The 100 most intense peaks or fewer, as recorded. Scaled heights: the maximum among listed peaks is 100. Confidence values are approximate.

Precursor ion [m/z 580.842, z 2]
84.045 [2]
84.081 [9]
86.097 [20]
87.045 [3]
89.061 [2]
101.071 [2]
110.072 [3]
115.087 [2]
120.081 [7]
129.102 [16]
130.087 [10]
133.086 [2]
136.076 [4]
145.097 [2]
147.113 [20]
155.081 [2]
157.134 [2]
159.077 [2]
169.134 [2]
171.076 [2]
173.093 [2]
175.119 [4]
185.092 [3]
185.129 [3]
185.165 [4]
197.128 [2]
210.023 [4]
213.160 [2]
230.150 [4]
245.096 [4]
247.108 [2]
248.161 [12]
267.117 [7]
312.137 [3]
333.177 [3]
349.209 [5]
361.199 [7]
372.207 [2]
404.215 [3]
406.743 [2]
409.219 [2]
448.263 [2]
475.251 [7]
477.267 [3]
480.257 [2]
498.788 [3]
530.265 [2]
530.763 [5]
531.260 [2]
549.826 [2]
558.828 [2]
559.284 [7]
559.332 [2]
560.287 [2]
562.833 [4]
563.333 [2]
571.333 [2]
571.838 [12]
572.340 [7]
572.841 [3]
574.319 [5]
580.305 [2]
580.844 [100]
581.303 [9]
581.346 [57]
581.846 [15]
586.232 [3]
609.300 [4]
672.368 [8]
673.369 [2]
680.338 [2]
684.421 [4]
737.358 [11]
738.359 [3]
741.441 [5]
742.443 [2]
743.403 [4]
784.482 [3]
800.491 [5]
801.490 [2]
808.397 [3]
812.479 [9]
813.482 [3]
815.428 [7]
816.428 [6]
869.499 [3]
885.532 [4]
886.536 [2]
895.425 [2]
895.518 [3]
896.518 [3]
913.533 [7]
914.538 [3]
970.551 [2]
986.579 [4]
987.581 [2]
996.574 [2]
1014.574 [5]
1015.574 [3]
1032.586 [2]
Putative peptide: FGRPLLGATTK - 99%
Modifications: none
Calculated monoisotopic mass: 1159.6713 Da
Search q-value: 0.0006
Observed mass: 1159.669 Da
Peak annotations: 84.081 [immonium K-NH3] | 86.097 [immonium L/I] | 120.081 [immonium F] | 129.102 [y(1)-H2O] | 130.087 [y(1)-NH3] | 147.113 [y(1)] | 230.150 [y(2)-H2O] | 248.161 [y(2)] | 349.209 [y(3)] | 361.199 [b(3)] | 406.743 [b(8)^2] | 448.263 [b(9)-H2O^2] | 477.267 [y(5)] | 498.788 [b(10)-H2O^2] | 571.333 [b(5)] | 571.838 [parent-H2O^2] | 572.340 [parent-H2O^2 13C] | 572.841 [parent-H2O^2 13C2] | 580.844 [parent^2] | 581.346 [parent^2 13C] | 581.846 [parent^2 13C2] | 684.421 [b(6)] | 741.441 [b(7)] | 742.443 [b(7) 13C] | 784.482 [a(8)] | 800.491 [y(8)] | 801.490 [y(8) 13C] | 812.479 [b(8)] | 813.482 [b(8) 13C] | 885.532 [a(9)] | 886.536 [a(9) 13C] | 895.518 [b(9)-H2O] | 896.518 [b(9)-H2O 13C] | 913.533 [b(9)] | 914.538 [b(9) 13C] | 986.579 [a(10)] | 987.581 [a(10) 13C] | 1014.574 [b(10)] | 1015.574 [b(10) 13C]

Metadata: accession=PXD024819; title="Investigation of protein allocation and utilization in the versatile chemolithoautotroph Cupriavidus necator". The specimen is from Cupriavidus necator H16. Bead-beating lysis in urea/TEAB, DTT reduction, chloroacetamide alkylation, Lys-C and trypsin digestion, SPE cleanup; nanoLC C18 (50 cm) 90 min gradient on Q Exactive HF, data-dependent top-8 acquisition, label-free. The peptides come from proteins digested with trypsin. Recorded with HCD fragmentation (instrument: Q Exactive HF).